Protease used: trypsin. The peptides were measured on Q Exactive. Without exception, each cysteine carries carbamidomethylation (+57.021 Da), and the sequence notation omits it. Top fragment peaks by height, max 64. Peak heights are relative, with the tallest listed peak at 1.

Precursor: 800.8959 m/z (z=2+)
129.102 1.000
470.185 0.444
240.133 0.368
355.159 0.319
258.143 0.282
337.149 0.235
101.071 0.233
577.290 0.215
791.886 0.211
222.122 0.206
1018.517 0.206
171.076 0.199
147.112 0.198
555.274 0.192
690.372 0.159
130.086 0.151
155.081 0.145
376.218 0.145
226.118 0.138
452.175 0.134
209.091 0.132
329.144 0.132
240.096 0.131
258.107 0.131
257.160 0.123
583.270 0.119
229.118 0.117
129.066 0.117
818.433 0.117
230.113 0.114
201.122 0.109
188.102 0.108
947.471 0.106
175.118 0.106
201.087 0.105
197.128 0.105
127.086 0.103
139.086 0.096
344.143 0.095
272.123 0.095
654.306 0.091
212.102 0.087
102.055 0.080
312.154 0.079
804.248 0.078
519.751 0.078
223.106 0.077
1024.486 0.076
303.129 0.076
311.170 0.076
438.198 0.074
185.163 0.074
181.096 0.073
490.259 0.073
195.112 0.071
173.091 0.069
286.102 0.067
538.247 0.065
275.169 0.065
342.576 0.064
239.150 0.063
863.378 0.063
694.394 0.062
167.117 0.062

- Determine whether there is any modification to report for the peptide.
  Yes. Reportable: cyclisation to pyroglutamate on the N-terminus.

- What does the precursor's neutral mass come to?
  It is 1599.777 Da, since (m/z − 1.00728) × 2 gives that value.

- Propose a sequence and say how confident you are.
  (pyro)-QKDDLAEQLSNTQK (firm)

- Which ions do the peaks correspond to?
  immonium Q 101.071, immonium E 102.055, y1-H2O+ 129.102, y1-NH3+ 130.086, y1+ 147.112, AE-CO internal 173.091, AE internal 201.087, LS internal 201.122, TQ-H2O internal 212.102, b2-H2O+ 222.122, b2-NH3+ 223.106, DL internal 229.118, TQ internal 230.113, EQ-H2O internal 240.096, b2+ 240.133, y2-H2O+ 257.160, EQ internal 258.107, y2-NH3+ 258.143, y2+ 275.169, SNT internal 303.129, AEQ internal 329.144, b3-H2O+ 337.149, DDL internal 344.143, b3+ 355.159, y3+ 376.218, b4-H2O+ 452.175, b4+ 470.185, y4+ 490.259, a5+ 555.274, y5+ 577.290, b5+ 583.270, b6+ 654.306, y6+ 690.372, precursor-H2O++ 791.886, y7+ 818.433, y8+ 947.471, y9+ 1018.517, b9+ 1024.486

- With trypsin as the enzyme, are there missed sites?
  1 left uncut: after K2.

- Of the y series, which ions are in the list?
  y1, y2, y3, y4, y5, y6, y7, y8 and y9.

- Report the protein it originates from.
  BMA-MYO-3 (Bma-myo-3, A0A1P6BIP7), residues 1677 to 1690.